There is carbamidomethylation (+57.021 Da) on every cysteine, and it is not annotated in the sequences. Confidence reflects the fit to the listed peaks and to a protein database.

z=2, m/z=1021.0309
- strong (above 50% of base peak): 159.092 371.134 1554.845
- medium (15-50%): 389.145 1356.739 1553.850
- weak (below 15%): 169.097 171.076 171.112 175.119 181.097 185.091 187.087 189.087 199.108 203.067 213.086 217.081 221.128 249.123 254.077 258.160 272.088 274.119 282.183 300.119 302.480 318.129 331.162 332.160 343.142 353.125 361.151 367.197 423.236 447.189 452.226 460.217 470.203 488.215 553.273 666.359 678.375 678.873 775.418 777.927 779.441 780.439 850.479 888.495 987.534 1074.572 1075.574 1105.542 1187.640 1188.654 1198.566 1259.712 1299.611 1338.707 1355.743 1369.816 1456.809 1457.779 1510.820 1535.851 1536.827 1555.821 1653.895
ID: DSWVPTPALSHAILTYNR
Assignment confidence: 0.99
Also possible: none in contention
Modifications: none
Molecular formula: C93H141N25O27
Theoretical neutral mass: 2040.0429 Da
Intensity explained: 56%
Cleavages seen: 12 of 17
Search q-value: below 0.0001
Order taken from the database: D1-S2, P5-T6, P7-L9, Y16-N17
Matched peaks: 175.119 is y1; 452.226 is y3; 553.273 is y4; 666.359 is y5; 779.441 is y6; 850.479 is y7; 987.534 is y8; 1074.572 is y9; 1355.743 is y12; 678.375 is y12(2+); 1553.850 is y14; 203.067 is b2; 389.145 is b3; 488.215 is b4; 1338.707 is y12-NH3; 1536.827 is y14-NH3; 371.134 is b3-H2O; 470.203 is b4-H2O; 361.151 is a3; 460.217 is a4; 169.097 is int. PA; 171.112 is int. PT-CO; 181.097 is int. PT-H2O; 199.108 is int. PT; 274.119 is int. SW; 282.183 is int. PAL; 367.197 is int. PTPA; 159.092 is W immonium; 1075.574 is y9 13C

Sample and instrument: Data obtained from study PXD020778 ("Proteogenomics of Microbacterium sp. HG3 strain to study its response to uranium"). Source species: Microbacterium sp. Cleaved with trypsin. Source instrument: Q Exactive HF.